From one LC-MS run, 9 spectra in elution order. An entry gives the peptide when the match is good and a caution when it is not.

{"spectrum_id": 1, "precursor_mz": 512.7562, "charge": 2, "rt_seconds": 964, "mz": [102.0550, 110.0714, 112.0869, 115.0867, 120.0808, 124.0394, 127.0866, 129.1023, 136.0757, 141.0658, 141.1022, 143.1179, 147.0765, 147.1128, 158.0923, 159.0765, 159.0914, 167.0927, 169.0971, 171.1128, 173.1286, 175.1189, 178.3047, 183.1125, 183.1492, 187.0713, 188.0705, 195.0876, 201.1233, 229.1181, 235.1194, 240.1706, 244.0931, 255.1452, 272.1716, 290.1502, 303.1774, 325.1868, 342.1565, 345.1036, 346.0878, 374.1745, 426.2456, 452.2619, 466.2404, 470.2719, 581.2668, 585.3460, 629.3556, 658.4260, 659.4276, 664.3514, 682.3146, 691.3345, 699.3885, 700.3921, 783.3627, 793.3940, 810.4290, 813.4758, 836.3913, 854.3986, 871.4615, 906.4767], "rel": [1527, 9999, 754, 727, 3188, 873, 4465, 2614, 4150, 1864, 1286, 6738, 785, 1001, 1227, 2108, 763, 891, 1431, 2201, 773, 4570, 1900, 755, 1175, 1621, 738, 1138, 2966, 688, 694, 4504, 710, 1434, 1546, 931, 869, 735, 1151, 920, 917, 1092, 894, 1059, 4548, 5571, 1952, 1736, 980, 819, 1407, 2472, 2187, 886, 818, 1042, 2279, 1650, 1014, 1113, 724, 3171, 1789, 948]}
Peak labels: 466.2404 y4; 581.2668 y5 +D; 682.3146 y6 +T; 783.3627 y7 +T; 854.3986 y8 +A; 171.1128 b2 +GI; 836.3913 y8-H2O; 325.1868 b4-H2O; 143.1179 a2; 244.0931 DAG internal; 112.0869 imm(R-NH3); 136.0757 imm(Y)
Best match: GIATTDAGRY (confidence 99%)

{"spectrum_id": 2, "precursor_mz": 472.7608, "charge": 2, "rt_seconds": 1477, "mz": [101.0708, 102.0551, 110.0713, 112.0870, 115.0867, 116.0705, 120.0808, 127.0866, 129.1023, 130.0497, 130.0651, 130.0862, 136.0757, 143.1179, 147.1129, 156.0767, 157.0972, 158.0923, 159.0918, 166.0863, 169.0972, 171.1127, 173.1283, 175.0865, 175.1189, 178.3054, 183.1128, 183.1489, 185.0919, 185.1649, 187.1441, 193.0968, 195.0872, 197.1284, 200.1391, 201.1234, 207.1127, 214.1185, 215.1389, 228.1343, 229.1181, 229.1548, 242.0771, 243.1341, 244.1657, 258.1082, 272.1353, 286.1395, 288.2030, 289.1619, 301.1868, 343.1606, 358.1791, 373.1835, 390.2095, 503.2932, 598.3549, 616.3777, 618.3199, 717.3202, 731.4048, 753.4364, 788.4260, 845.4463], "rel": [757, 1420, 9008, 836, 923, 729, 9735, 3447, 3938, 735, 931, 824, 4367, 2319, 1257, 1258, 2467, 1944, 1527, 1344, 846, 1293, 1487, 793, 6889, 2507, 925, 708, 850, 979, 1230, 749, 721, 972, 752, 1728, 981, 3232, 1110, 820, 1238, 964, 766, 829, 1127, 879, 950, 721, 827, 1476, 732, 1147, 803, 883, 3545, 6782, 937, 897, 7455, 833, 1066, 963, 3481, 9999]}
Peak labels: 175.1189 y1 +R; 289.1619 y3 +GG; 390.2095 y4 +T; 503.2932 y5 +L; 618.3199 y6 +D; 731.4048 y7 +L; 788.4260 y8 +G; 845.4463 y9 +G; 157.0972 b2 +VG; 214.1185 b3 +G; 158.0923 y1-NH3; 272.1353 y3-NH3; 373.1835 y4-NH3; 129.1023 a2; 143.1179 GL-CO internal; 171.1127 GL internal; 187.1441 LT-CO internal; 197.1284 LT-H2O internal; 201.1234 LD-CO internal; 215.1389 LT internal; 228.1343 GGL internal; 229.1181 LD internal; 286.1395 GLD internal; 343.1606 GGLD internal; 112.0870 imm(R-NH3)
Best match: VGGLDLTGGR (confidence 98%)

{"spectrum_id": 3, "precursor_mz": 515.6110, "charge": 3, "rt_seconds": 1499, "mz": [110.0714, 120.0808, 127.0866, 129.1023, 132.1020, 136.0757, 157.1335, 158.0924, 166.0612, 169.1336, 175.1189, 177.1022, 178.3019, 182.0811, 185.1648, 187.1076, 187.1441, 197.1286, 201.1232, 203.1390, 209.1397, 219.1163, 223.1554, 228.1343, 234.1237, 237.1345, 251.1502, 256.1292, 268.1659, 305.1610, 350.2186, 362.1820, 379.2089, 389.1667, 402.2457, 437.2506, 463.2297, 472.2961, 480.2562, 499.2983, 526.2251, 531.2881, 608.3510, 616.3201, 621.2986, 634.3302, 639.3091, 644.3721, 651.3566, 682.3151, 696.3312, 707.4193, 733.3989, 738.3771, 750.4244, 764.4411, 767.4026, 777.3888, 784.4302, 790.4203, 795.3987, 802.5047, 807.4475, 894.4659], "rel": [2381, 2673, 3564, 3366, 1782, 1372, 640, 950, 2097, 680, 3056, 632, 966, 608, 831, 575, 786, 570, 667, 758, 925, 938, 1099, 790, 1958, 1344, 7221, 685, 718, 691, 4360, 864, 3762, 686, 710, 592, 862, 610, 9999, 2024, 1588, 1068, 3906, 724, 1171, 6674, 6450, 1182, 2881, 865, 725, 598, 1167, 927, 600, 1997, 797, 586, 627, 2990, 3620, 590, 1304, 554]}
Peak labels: none made
Best match: no peptide assigned

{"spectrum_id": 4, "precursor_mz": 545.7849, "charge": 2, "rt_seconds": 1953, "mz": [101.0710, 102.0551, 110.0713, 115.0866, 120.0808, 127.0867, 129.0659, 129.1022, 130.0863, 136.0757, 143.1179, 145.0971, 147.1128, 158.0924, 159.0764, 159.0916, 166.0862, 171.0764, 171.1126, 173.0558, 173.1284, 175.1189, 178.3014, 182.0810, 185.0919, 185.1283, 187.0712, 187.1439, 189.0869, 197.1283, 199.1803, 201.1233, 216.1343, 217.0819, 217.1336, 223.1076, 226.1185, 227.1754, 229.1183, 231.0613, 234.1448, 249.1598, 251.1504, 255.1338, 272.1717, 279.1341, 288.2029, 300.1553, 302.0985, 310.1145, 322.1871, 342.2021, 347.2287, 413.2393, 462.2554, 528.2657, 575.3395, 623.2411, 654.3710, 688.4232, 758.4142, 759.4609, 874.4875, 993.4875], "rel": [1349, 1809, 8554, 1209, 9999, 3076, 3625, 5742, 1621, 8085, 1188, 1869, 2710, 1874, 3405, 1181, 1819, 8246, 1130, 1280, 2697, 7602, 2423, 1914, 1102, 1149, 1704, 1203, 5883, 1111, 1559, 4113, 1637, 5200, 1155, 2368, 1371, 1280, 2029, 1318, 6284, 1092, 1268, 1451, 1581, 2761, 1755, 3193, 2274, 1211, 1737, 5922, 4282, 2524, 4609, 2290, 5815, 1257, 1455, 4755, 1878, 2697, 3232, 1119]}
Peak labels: 147.1128 y1 +K; 234.1448 y2 +S; 347.2287 y3 +I; 462.2554 y4 +D; 575.3395 y5 +L; 688.4232 y6 +I; 759.4609 y7 +A; 874.4875 y8 +N(+0.98); 217.0819 b2 +TD; 129.1022 y1-H2O; 130.0863 y1-NH3; 216.1343 y2-H2O; 189.0869 a2; 300.1553 N(+0.98)AI internal; 302.0985 DN(+0.98)A internal; 342.2021 ILD internal; 413.2393 N(+0.98)AIL internal
Best match: TDN(+0.98)AILDISK (confidence 99%)

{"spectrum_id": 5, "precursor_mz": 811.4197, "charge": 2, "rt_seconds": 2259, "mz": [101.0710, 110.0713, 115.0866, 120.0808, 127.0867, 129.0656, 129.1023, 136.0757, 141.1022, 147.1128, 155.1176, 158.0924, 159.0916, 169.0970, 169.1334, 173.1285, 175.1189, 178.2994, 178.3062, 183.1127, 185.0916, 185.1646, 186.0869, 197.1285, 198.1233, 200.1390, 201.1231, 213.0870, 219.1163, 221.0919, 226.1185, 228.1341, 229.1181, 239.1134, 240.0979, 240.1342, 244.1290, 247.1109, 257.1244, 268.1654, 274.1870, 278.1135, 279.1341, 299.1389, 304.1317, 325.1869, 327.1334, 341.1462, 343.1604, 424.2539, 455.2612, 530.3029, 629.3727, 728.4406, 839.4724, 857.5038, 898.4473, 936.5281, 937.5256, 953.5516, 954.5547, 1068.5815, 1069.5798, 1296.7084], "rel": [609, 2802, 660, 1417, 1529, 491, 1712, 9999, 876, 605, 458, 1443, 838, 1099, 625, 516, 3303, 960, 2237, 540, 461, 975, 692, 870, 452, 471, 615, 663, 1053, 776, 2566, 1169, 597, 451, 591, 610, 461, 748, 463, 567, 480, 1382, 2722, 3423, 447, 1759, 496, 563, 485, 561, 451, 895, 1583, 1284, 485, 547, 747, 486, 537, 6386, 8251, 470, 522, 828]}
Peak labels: 175.1189 y1 +R; 274.1870 y2 +V; 530.3029 y4 +QQ; 629.3727 y5 +V; 728.4406 y6 +V; 953.5516 y8 +PQ; 1068.5815 y9 +D; 327.1334 b2 +YY; 158.0924 y1-NH3; 839.4724 y7-NH3; 936.5281 y8-NH3; 299.1389 a2; 228.1341 GGL internal; 278.1135 YGG internal; 325.1869 PQV internal; 341.1462 DPQ internal; 343.1604 GGLD internal; 424.2539 PQVV internal; 455.2612 QVVQ internal; 101.0710 imm(Q); 136.0757 imm(Y); 937.5256 y8-NH3 M+1; 1069.5798 y9 M+1
Best match: YYGGLDPQVVQQVR (confidence 99%)

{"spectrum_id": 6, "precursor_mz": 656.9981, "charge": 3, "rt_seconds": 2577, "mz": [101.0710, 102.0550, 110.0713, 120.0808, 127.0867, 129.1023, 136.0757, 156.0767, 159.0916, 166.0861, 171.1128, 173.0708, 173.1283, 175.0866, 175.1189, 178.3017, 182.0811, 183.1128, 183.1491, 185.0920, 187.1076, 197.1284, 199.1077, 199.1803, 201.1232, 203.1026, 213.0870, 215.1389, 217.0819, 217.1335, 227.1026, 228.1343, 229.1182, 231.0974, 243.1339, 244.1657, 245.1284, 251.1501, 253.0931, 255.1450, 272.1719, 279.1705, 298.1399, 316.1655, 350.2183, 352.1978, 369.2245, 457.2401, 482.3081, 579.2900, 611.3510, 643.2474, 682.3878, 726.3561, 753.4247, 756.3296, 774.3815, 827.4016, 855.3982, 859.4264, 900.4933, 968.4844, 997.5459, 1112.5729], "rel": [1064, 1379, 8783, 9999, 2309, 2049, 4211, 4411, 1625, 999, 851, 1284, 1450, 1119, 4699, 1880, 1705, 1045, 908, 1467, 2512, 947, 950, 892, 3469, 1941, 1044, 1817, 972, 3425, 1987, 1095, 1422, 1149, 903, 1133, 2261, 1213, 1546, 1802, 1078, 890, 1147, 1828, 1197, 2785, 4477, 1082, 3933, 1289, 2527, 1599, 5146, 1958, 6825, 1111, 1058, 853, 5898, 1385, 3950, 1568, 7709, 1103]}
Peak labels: 156.0767 y1 +H; 255.1450 y2 +V; 457.2401 y4 +TT; 774.3815 y7 +GLM(+15.99); 350.2183 b3 +VLH; 579.2900 b5 +DN; 726.3561 b6 +F; 855.3982 b7 +E; 968.4844 b8 +I; 827.4016 a7; 101.0710 imm(Q); 102.0550 imm(E); 110.0713 imm(H); 120.0808 imm(F)
Best match: VLHDNFEIVQGLM(+15.99)TTVH (confidence 99%)

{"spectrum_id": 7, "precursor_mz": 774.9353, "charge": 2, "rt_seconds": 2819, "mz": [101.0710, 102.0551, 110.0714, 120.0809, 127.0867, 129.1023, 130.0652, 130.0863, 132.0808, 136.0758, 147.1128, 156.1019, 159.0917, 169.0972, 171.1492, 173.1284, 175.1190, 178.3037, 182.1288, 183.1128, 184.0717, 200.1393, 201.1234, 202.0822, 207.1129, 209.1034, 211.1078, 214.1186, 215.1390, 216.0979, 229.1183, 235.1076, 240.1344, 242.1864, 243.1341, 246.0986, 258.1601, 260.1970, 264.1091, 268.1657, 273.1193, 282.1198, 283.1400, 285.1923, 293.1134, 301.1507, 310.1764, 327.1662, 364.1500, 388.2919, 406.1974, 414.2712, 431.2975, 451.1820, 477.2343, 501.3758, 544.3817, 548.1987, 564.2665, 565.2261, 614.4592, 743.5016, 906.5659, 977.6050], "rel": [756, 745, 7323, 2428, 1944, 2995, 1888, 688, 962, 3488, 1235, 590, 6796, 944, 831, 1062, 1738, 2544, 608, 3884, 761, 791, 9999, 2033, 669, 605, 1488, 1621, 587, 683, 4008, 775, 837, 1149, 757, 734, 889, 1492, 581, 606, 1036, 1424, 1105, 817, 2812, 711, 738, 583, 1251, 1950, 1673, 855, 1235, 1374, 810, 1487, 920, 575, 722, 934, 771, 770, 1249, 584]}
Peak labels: none made
Best match: no reliable match

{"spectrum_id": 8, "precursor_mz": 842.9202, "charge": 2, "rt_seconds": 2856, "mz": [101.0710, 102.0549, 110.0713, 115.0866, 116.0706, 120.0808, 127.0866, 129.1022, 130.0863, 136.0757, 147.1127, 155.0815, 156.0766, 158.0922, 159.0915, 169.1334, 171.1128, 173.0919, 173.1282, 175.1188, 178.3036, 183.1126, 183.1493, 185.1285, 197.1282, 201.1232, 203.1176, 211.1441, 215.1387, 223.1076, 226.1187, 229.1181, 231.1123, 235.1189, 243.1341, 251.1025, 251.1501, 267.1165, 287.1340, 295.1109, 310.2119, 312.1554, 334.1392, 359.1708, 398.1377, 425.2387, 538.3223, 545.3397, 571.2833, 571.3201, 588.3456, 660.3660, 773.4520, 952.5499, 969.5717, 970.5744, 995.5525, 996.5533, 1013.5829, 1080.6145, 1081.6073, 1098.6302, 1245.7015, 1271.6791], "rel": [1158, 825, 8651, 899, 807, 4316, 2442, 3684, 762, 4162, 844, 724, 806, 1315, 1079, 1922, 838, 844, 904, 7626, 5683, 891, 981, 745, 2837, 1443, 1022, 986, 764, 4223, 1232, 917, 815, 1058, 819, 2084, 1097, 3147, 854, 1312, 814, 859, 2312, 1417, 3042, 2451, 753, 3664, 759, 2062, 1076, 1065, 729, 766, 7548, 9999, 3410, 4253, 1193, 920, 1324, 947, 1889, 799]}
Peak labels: none made
Best match: unassigned

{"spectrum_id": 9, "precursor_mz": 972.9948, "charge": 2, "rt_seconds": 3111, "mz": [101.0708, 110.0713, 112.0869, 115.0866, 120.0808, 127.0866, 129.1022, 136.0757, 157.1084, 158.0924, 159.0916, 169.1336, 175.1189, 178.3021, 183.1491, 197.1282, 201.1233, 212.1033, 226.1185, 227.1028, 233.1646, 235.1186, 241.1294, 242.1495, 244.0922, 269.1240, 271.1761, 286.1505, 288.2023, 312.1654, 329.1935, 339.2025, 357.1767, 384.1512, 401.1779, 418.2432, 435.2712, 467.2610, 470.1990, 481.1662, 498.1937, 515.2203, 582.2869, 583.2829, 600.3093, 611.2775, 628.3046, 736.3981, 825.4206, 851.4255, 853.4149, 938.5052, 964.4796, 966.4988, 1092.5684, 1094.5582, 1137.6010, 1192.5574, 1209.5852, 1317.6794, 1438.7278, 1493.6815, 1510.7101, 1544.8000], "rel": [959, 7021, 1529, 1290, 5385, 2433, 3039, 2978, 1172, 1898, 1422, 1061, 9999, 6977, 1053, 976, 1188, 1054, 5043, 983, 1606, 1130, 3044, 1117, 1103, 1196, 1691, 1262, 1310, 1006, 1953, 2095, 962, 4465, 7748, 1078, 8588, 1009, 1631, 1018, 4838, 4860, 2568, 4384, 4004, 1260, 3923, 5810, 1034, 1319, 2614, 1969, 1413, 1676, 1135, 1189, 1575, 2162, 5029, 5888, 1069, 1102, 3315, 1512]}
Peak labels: 175.1189 y1 +R; 288.2023 y2 +L; 435.2712 y3 +F; 736.3981 y6 +VSD; 851.4255 y7 +D; 1092.5684 y9 +LQ; 1317.6794 y11 +PQ; 1544.8000 y13 +NI; 286.1505 b2 +RE; 401.1779 b3 +D; 515.2203 b4 +N; 628.3046 b5 +I; 853.4149 b7 +PQ; 966.4988 b8 +L; 1094.5582 b9 +Q; 1209.5852 b10 +D; 1510.7101 b13 +VSD; 157.1084 y1-H2O; 158.0924 y1-NH3; 271.1761 y2-NH3; 418.2432 y3-NH3; 269.1240 b2-NH3; 384.1512 b3-NH3; 498.1937 b4-NH3; 611.2775 b5-NH3; 1192.5574 b10-NH3; 1493.6815 b13-NH3; 600.3093 a5; 825.4206 a7; 938.5052 a8; 964.4796 p-NH3^2+; 226.1185 PQ internal; 242.1495 QL internal; 244.0922 QD internal; 339.2025 IPQ internal; 357.1767 LQD internal; 467.2610 PQLQ internal; 582.2869 PQLQD internal; 101.0708 imm(Q); 112.0869 imm(R-NH3); 120.0808 imm(F)
Best match: REDNIPQLQDVSDFLR (confidence 99%)

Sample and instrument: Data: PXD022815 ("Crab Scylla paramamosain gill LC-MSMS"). Origin (species): Scylla paramamosain. Proteolysis was carried out with trypsin. The mass spectrometer used was Orbitrap Fusion Lumos, with HCD as the fragmentation method.